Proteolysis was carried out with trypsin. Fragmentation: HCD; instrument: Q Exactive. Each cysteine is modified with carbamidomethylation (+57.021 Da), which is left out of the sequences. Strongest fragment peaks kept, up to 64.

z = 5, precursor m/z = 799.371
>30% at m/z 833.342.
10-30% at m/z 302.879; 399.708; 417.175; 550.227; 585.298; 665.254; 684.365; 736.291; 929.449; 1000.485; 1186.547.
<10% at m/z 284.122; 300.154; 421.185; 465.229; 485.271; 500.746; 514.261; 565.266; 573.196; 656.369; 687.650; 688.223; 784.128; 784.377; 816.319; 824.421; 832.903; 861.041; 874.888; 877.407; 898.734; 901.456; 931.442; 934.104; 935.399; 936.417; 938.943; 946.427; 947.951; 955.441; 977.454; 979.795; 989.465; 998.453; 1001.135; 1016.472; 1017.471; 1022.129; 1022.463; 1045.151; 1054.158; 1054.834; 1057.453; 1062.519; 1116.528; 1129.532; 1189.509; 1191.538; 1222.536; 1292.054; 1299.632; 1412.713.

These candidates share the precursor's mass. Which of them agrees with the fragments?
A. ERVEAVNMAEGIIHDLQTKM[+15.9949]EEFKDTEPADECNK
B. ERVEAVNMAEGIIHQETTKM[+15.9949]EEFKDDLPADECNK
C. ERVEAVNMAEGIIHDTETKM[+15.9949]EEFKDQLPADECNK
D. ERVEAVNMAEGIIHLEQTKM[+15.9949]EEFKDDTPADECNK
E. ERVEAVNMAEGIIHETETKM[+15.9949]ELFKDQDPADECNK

C (ERVEAVNMAEGIIHDTETKM[+15.9949]EEFKDQLPADECNK).

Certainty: 99%
Peak identities:
421.185 y3
550.227 y4
665.254 y5
736.291 y6
833.342 y7
417.175 y7^2+
946.427 y8
1189.509 y10
935.399 y15^2+
1222.536 y20^2+
861.041 y21^3+
898.734 y22^3+
955.441 y24^3+
998.453 y25^3+
1022.129 y26^3+
514.261 b4
585.298 b5
684.365 b6
399.708 b7^2+
929.449 b8
465.229 b8^2+
1000.485 b9
500.746 b9^2+
1129.532 b10
565.266 b10^2+
1186.547 b11
1299.632 b12
1412.713 b13
832.903 b15^2+
947.951 b17^2+
1062.519 b19^2+
1016.472 b26^3+
1054.158 b27^3+
816.319 y7-17
1057.453 y9-17
938.943 b17-18^2+
989.465 b18-18^2+
656.369 a6
901.456 a8
284.122 int. PAD
300.154 int. VEA
485.271 int. KDQL
573.196 int. PADEC
1022.463 y26^3+ 13C